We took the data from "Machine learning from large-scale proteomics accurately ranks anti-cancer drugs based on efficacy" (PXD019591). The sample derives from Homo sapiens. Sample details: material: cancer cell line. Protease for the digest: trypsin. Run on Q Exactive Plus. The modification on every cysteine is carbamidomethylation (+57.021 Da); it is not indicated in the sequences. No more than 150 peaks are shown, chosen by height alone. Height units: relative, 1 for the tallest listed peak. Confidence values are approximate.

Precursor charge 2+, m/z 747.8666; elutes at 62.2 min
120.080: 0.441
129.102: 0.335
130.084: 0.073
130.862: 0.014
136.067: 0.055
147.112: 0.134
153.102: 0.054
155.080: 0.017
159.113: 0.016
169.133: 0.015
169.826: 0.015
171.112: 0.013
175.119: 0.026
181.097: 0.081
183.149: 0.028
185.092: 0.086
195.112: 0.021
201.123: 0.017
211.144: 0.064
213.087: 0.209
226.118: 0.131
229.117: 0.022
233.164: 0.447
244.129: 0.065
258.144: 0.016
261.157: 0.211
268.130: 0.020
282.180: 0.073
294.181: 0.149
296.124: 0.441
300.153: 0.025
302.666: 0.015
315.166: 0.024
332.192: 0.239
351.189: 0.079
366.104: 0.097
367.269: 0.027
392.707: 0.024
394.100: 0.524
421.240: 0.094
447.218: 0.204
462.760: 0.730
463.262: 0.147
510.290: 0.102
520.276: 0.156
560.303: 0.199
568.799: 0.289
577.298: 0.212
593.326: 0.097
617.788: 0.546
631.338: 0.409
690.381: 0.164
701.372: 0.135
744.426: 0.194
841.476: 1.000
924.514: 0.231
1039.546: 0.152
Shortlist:
* LFPDT[Phospho]PLALDANK, confident
Error: +1.3 ppm; Share of listed intensity explained: 79%; Bonds covered: 8 of 12; From protein: Interleukin enhancer-binding factor 3 (ILF3, Q12906); Observed mass: 1493.719 Da; Order not shown by the fragments: L1-F2, P3-T5, A11-N12
Fragment annotation: immonium F (120.080); y1-H2O (129.102); y1-NH3 (130.084); y1 (147.112); PL-CO internal (183.149); PD-CO internal (185.092); LD-CO internal (201.123); PL internal (211.144); PD internal (213.087); LD internal (229.117); a2 (233.164); y2-NH3 (244.129); b2 (261.157); PLA internal (282.180); ALD internal (300.153); y3-NH3 (315.166); y3 (332.192); PDT[Phospho] internal (394.100); y8++ (421.240); y4 (447.218); y9-H3PO4++ (462.760); y9-H3PO4++ M+1 (463.262); PLALD internal (510.290); y10-H3PO4++ (520.276); y5 (560.303); y11-H3PO4++ (568.799); y11++ (617.788); y6 (631.338); y7 (744.426); y8 (841.476); y9-H3PO4 (924.514); y10-H3PO4 (1039.546)